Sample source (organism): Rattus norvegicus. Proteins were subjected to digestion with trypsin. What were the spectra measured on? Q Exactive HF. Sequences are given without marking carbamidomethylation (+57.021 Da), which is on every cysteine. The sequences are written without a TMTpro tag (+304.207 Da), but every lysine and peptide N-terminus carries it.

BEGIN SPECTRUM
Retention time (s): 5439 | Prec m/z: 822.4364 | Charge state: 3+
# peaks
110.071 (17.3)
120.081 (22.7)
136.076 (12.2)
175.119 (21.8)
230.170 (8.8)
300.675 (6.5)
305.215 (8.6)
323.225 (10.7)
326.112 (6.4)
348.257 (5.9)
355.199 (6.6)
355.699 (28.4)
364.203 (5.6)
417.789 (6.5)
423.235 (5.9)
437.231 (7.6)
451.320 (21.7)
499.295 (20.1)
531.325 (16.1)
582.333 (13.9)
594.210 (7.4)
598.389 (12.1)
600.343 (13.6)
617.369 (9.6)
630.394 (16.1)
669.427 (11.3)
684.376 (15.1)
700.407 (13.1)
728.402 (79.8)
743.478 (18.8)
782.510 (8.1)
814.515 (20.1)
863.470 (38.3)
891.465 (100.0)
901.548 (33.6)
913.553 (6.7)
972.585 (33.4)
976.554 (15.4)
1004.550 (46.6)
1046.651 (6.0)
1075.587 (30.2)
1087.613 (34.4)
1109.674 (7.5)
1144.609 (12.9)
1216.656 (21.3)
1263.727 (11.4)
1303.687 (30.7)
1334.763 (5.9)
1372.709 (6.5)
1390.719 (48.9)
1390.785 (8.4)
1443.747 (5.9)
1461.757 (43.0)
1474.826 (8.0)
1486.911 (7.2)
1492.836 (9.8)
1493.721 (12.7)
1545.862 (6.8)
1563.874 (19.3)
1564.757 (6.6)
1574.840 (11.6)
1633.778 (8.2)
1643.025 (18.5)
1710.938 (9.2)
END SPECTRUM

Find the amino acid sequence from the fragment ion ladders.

Precursor (3+) at m/z 822.4364: neutral mass 2464.287 Da.

y series, C-terminal residue first, counted from water plus a proton (19.018):
y1 175.119: +156.101 = R
y? 531.325: +356.206 = an unassigned stretch
y? 630.394: +99.069 = V
y? 743.478: +113.084 = L/I
y? 814.515: +71.037 = A
y? 901.548: +87.033 = S
y? 972.585: +71.037 = A
y? 1087.613: +115.028 = D
y? 1216.656: +129.043 = E
y? 1303.687: +87.031 = S
y? 1390.719: +87.032 = S
y? 1461.757: +71.038 = A
y? 1574.840: +113.083 = L/I
The gap from the last y ion to the whole peptide (MH+) is 890.45, which corresponds to an unassigned stretch

Reading from the N-terminal end, the b series starts at a proton (1.007):
b2 499.295: +498.288 = tentatively G + H, after taking off the terminal +304.21, order unknown
b3 600.343: +101.048 = T
b4 728.402: +128.059 = Q
b5 891.465: +163.063 = Y
b6 1004.550: +113.085 = L/I
b7 1075.587: +71.037 = A
b? 1493.721: +418.134 = an unassigned stretch
b? 1564.757: +71.036 = A

These steps get as far as <498.288>TQYLASSEDASALV<356.206>R, leaving the gaps open. I and L are not distinguished.

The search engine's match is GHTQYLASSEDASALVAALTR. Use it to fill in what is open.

498.288 = (tmtpro)-GH (calculated 498.288)
356.206 = AALT (calculated 356.206)
Its calculated mass is 2464.288 Da, and the precursor gives 2464.287.

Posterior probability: 99%
Peak labels:
110.071: imm(H)
136.076: imm(Y)
175.119: y1
300.675: b3++
305.215: intact tag
355.699: b4-H2O++
437.231: b5-H2O++
499.295: b2
531.325: y5
582.333: b3-H2O
600.343: b3
630.394: y6
700.407: a4
728.402: b4
743.478: y7
814.515: y8
863.470: a5
891.465: b5
901.548: y9
972.585: y10
976.554: a6
1004.550: b6
1075.587: b7
1087.613: y11
1144.609: b8-H2O
1216.656: y12
1303.687: y13
1372.709: y14-H2O
1390.719: y14
1443.747: y15-H2O
1461.757: y15
1493.721: b11
1564.757: b12
1574.840: y16
1633.778: b13-H2O